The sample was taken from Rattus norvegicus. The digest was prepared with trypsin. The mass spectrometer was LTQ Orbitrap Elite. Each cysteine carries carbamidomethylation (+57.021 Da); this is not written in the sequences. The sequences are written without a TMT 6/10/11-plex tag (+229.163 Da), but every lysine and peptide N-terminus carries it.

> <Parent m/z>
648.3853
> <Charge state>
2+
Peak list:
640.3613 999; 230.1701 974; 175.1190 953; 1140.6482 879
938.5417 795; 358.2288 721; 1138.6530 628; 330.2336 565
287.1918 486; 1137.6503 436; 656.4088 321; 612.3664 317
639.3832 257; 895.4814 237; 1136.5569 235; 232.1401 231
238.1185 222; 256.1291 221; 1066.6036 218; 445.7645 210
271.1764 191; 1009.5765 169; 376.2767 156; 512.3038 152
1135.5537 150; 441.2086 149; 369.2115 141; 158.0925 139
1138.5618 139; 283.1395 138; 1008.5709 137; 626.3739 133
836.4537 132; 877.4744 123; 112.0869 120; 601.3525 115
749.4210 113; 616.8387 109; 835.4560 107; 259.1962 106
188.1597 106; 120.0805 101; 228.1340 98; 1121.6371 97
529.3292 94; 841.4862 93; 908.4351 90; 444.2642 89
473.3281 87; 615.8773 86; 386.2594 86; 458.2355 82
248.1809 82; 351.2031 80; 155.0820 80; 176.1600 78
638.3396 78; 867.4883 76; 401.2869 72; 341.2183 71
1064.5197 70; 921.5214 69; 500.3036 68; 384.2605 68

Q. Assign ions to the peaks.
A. 175.1190 y1+, 401.2869 y3+, 656.4088 y6+, 841.4862 y8+, 938.5417 y9+, 1009.5765 y10+, 287.1918 b1+, 358.2288 b2+, 512.3038 b4+, 640.3613 b5+, 895.4814 b8+, 1008.5709 b9+, 158.0925 y1-NH3+, 271.1764 y2-NH3+, 384.2605 y3-NH3+, 921.5214 y9-NH3+, 877.4744 b8-H2O+, 259.1962 a1+, 330.2336 a2+, 612.3664 a5+, 867.4883 a8+, 639.3832 parent-H2O++, 155.0820 internal PG, 238.1185 internal PGT-H2O, 256.1291 internal PGT, 283.1395 internal PGQ, 369.2115 internal PGTI, 112.0869 Imm-R-NH3, 230.1701 cleaved tag

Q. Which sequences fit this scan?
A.
- GAPGQPGTILR [near certain]

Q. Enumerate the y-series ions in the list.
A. y1, y3, y6, y8, y9 and y10.